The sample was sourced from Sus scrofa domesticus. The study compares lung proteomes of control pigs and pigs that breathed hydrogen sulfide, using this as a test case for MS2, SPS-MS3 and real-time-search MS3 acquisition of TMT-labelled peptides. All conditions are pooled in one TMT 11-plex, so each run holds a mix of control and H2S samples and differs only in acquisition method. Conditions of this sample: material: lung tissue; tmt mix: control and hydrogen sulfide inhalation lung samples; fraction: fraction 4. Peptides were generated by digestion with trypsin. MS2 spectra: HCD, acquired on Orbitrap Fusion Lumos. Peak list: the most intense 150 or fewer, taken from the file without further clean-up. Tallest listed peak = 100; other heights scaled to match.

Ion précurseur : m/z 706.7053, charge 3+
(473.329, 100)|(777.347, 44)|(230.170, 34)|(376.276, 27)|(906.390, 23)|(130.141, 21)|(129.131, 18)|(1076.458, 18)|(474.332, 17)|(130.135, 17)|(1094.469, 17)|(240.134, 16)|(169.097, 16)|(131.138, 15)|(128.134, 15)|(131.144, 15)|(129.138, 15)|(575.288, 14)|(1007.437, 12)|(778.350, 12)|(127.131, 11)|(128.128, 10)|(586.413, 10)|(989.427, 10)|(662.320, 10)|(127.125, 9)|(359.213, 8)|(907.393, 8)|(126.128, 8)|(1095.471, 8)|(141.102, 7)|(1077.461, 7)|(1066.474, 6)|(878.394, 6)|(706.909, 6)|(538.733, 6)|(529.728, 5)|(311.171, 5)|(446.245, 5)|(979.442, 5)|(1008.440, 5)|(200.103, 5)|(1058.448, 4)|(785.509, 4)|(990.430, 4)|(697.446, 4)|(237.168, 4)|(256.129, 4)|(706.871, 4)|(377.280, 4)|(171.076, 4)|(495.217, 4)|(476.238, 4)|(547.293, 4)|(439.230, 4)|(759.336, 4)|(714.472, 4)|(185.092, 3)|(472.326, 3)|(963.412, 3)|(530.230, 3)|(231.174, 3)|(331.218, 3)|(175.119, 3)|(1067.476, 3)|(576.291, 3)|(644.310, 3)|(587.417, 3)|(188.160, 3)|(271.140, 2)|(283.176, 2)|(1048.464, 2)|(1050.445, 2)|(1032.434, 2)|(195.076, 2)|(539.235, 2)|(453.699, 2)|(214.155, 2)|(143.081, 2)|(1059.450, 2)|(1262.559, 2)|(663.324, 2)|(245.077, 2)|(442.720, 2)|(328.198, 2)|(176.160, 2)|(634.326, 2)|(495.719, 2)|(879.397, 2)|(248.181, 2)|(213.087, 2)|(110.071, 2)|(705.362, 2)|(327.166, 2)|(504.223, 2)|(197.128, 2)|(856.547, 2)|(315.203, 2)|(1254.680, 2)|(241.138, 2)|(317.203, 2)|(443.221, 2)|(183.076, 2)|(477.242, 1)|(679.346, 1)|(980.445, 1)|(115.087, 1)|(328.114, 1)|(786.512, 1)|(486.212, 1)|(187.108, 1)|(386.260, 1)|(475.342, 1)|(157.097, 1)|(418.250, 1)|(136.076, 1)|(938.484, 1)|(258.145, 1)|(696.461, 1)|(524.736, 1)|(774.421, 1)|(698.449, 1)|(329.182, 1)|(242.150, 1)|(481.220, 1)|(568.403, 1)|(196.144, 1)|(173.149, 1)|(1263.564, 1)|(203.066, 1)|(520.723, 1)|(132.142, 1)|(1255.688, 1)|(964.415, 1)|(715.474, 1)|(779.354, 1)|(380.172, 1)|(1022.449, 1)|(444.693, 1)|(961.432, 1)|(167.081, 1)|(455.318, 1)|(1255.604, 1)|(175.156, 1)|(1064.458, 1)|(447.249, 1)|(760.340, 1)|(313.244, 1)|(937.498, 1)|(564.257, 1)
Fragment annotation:
- internal AA-CO, 115.09
- tag reporter, 126.13
- tag reporter, 127.13
- tag reporter, 127.13
- tag reporter, 128.13
- tag reporter, 128.13
- tag reporter, 129.13
- tag reporter, 129.14
- tag reporter, 130.14
- tag reporter, 130.14
- tag reporter, 131.14
- tag reporter, 131.14
- tag reporter 13C, 132.14
- internal PA-CO, 141.10
- internal AA, 143.08
- internal SP-CO, 157.10
- internal SP-H2O, 167.08
- internal PA, 169.10
- internal SP, 185.09
- internal AQ, 200.10
- internal SD, 203.07
- internal QL-CO, 214.16
- tag ion, 230.17
- tag ion 13C, 231.17
- y_2^2, 237.17
- internal PAA, 240.13
- internal PAA 13C, 241.14
- internal QL, 242.15
- internal DE, 245.08
- internal SPA, 256.13
- internal AAQ, 271.14
- internal PAAA, 311.17
- internal SPAA, 327.17
- a_1, 331.22
- b_1, 359.21
- y_1, 376.28
- y_1 13C, 377.28
- a_2, 418.25
- internal PAAAQ, 439.23
- b_2, 446.25
- b_2 13C, 447.25
- y_2-H2O, 455.32
- y_2, 473.33
- y_2 13C, 474.33
- a_3, 547.29
- y_3-H2O, 568.40
- b_3, 575.29
- b_3 13C, 576.29
- y_3, 586.41
- y_3 13C, 587.42
- a_4, 634.33
- b_4-H2O, 644.31
- b_4, 662.32
- b_4 13C, 663.32
- y_4-H2O, 696.46
- y_4-NH3, 697.45
- y_4-NH3 13C, 698.45
- y_4, 714.47
- y_4 13C, 715.47
- b_5-H2O, 759.34
- b_5-H2O 13C, 760.34
- b_5, 777.35
- b_5 13C, 778.35
- b_5 13C2, 779.35
- y_5, 785.51
- y_5 13C, 786.51
- y_6, 856.55
- a_6, 878.39
- a_6 13C, 879.40
- b_6, 906.39
- b_6 13C, 907.39
- a_7, 979.44
- a_7 13C, 980.45
- b_7-H2O, 989.43
- b_7-H2O 13C, 990.43
- b_7, 1007.44
- b_7 13C, 1008.44
- a_8, 1066.47
- a_8 13C, 1067.48
- b_8-H2O, 1076.46
- b_8-H2O 13C, 1077.46
- b_8, 1094.47
- b_8 13C, 1095.47
- b_10, 1262.56
- b_10 13C, 1263.56
Possible identities:
1. (tmt)-ESESDETSPAAAQLPK(tmt)	confident
Mods: a TMT 6/10/11-plex tag on the N-terminus and a TMT 6/10/11-plex tag on K16 | Molecular formula: C84[13C]8H150N20[15N]2O34 | Calculated monoisotopic mass: 2117.0894 Da | Error: +2.2 ppm | Matched intensity: 84% | Backbone bonds with an ion: 14 of 15 | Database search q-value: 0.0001 | Order not fixed by the main ion series: P9-A10